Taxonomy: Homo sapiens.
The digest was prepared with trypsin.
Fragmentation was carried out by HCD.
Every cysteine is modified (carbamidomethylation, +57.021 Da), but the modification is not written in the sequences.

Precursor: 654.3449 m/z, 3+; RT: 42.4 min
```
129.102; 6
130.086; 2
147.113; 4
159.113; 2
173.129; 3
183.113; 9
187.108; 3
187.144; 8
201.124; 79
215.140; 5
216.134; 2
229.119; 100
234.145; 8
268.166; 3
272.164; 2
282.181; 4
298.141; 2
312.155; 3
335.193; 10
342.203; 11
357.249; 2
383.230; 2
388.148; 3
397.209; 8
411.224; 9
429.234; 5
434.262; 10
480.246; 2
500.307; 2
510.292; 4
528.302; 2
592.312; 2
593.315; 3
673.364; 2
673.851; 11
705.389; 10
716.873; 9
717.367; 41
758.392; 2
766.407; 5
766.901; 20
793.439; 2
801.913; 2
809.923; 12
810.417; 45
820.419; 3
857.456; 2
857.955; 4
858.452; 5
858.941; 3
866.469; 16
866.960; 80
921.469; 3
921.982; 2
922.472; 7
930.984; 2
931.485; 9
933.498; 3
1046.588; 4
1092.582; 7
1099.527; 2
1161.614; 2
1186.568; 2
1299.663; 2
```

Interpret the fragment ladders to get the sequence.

Converting the precursor at m/z 654.3449 (3+) to neutral mass gives 1960.013 Da.

y ions: C-terminus first, starting mass water plus a proton (19.018):
y1 147.113: +128.095 = K
y2 234.145: +87.032 = S
y3 335.193: +101.048 = T
y4 434.262: +99.069 = V
y6 705.389: +271.127 = a gap that could be D + R
y7 820.419: +115.030 = D
y8 933.498: +113.079 = L/I
y9 1046.588: +113.090 = L/I
y10 1161.614: +115.026 = perhaps D
End of the y ladder to MH+: 799.41 = a gap, left open

b series, N-terminal residue first, counted from a proton (1.007):
b2 229.119: +228.112 = a gap that could be D + L/I, or E + V, or M + P
b3 342.203: +113.084 = L/I
b4 429.234: +87.031 = S
b5 528.302: +99.068 = V

The complement of y 1161.614 lies 272.11 from b 528.302: a gap, left open

These singly charged ions give only part of the sequence: (228.112 Da)LSV(272.11 Da)(115.026 Da)LLD(271.127 Da)VTSK. L = Leu or Ile.

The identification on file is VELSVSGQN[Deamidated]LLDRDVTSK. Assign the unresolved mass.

Gap 228.112 -> VE (228.111)
Gap 272.11 -> SGQ (272.112)
Gap 115.026 -> N[Deamidated] (115.027)
Gap 271.127 -> RD (271.128)
Its calculated mass is 1960.011 Da, and the precursor gives 1960.013.

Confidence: 0.95
Peak annotations: 129.102 y(1)-H2O+; 130.086 y(1)-NH3+; 147.113 y(1)+; 159.113 int(SV-CO); 187.108 int(SV); 201.124 a(2)+; 216.134 y(2)-H2O+; 229.119 b(2)+; 234.145 y(2)+; 335.193 y(3)+; 342.203 b(3)+; 388.148 int(SGQN[Deamidated]); 411.224 b(4)-H2O+; 429.234 b(4)+; 434.262 y(4)+; 500.307 a(5)+; 510.292 b(5)-H2O+; 528.302 b(5)+; 673.851 y(12)++; 705.389 y(6)+; 717.367 y(13)++; 758.392 y(14)-NH3++; 766.901 y(14)++; 810.417 y(15)++; 820.419 y(7)+; 857.955 y(16)-H2O++; 858.452 y(16)-NH3++; 866.960 y(16)++; 922.472 y(17)-H2O++; 931.485 y(17)++; 933.498 y(8)+; 1046.588 y(9)+; 1161.614 y(10)+